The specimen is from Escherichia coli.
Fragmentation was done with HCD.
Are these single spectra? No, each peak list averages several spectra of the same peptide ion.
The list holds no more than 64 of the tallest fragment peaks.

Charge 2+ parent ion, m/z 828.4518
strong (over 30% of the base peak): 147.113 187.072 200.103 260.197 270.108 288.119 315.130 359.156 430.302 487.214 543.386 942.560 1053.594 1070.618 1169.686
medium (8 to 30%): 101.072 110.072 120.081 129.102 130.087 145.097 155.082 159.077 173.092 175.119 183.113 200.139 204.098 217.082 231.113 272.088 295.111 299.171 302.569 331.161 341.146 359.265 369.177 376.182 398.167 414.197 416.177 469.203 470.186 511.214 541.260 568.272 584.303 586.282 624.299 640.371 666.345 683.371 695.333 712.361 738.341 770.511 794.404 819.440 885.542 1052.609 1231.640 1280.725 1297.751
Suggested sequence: ATDAQVQGDNILAVIK - 99%
Formula: C71H122N20O25 | Explained intensity: 79% | Residues the ladder does not order: A1-T2, N10-I11
Interpreted peaks: 101.072 -> immonium Q, 129.102 -> y1-H2O, 130.087 -> y1-NH3, 145.097 -> a2, 147.113 -> y1, 155.082 -> b2-H2O, 159.077 -> internal DA-CO, 173.092 -> b2, 187.072 -> internal DA, 200.103 -> internal AQ, 217.082 -> internal TD, 260.197 -> y2, 270.108 -> b3-H2O, 288.119 -> b3, 299.171 -> internal AQV, 315.130 -> internal DAQ, 331.161 -> a4, 341.146 -> b4-H2O, 359.156 -> b4, 359.265 -> y3, 414.197 -> internal DAQV, 416.177 -> internal TDAQ, 430.302 -> y4, 469.203 -> b5-H2O, 470.186 -> b5-NH3, 487.214 -> b5, 543.386 -> y5, 568.272 -> b6-H2O, 586.282 -> b6, 640.371 -> y12-H2O(2+), 770.511 -> y7, 819.440 -> precursor-H2O(2+), 885.542 -> y8, 942.560 -> y9, 1052.609 -> y10-H2O, 1053.594 -> y10-NH3, 1070.618 -> y10, 1169.686 -> y11, 1280.725 -> y12-NH3, 1297.751 -> y12